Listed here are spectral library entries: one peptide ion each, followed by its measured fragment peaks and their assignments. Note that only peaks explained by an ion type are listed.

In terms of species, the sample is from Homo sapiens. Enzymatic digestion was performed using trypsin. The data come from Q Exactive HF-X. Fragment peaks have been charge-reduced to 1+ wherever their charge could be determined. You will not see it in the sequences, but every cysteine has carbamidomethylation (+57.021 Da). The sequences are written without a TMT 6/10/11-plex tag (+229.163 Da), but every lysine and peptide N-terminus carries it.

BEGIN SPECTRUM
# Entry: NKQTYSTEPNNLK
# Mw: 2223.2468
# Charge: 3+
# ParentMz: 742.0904
|Product m/z|int|label|
|:---|:---|:---|
|2224.260|10000|p|
|814.499|8862|y5|
|1410.765|7070|b8|
|230.170|4102|whole tag|
|1180.675|3948|b6|
|376.276|3872|y1|
|1281.722|3147|b7|
|1093.642|3086|b5|
|1382.770|2859|a8|
|930.578|2708|b4|
|1065.647|2427|a5|
|1263.711|1914|b7-H2O|
|1253.726|1892|a7|
|489.361|1737|y2|
|603.404|1646|y3|
|1392.754|1576|b8-H2O|
|717.446|1420|y4|
|902.583|1348|a4|
|829.530|1316|b3|
|326.146|992|int. PNN|
|1131.620|791|y8|
|1152.681|763|a6|
|212.103|756|int. PN|
|1621.862|715|b10|
|1162.662|657|b6-H2O|
|801.535|651|a3|
|943.541|586|y6|
|797.475|570|y5-NH3|
|700.419|445|y4-NH3|
|1044.588|440|y7|
|1507.815|419|b9|
END SPECTRUM
P(correct): 99%

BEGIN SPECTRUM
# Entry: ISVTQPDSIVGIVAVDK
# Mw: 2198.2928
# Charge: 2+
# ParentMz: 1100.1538
|Product m/z|int|label|
|:---|:---|:---|
|230.170|10000|whole tag|
|376.276|6255|y1|
|758.462|4363|b5|
|1441.846|2917|y12|
|430.286|2681|b2|
|529.355|2673|b3|
|630.403|2476|b4|
|661.409|2418|y4|
|343.254|2252|b1|
|930.583|2004|y7|
|491.303|1710|y2|
|760.477|1637|y5|
|970.540|1617|b7|
|315.259|1512|a1|
|501.360|1289|a3|
|1029.651|1167|y8|
|590.371|1166|y3|
|1229.767|1154|y10|
|730.467|1129|a5|
|740.452|1022|b5-H2O|
|1269.722|908|b10|
|1057.574|892|b8|
|1326.752|688|b11|
|1170.653|628|b9|
|511.343|539|b3-H2O|
|413.204|417|int. PDSI|
|300.119|416|int. PDS|
|612.394|394|b4-H2O|
|1439.831|380|b12|
|569.294|326|int. PDSIVG|
|412.276|319|b2-H2O|
|213.087|318|int. PD|
|1670.951|298|y14|
|873.562|286|y6|
|512.272|284|int. PDSIV|
|602.408|282|a4|
|1152.646|267|b9-H2O|
|1538.893|240|b13|
END SPECTRUM
P(correct): 99%